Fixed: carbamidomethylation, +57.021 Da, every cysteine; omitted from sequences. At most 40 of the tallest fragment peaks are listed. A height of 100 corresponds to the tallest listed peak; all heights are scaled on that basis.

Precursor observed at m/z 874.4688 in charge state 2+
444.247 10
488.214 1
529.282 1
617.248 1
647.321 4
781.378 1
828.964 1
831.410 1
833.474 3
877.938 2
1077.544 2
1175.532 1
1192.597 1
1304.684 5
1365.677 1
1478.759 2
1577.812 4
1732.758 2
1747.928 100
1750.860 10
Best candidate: VAVLCKEN(+0.98)YLLPEAK
Assignment confidence: probable
Theoretical neutral mass: 1746.9226 Da
Precursor mass error: +0.3 ppm
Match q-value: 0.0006
Measured neutral mass: 1746.923 Da
Peaks accounted for: 444.247 is y4 | 833.474 is y7 | 1077.544 is y9 | 1365.677 is y11 | 1478.759 is y12 | 1577.812 is y13 | 1304.684 is b11 | 1747.928 is parent

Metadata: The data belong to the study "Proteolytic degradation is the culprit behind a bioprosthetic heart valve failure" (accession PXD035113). The sample was taken from Homo sapiens. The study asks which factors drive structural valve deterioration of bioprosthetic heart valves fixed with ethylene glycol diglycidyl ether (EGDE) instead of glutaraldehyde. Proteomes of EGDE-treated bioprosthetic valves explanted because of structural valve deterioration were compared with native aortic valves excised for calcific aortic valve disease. Digestion enzyme: trypsin. Instrument: maXis.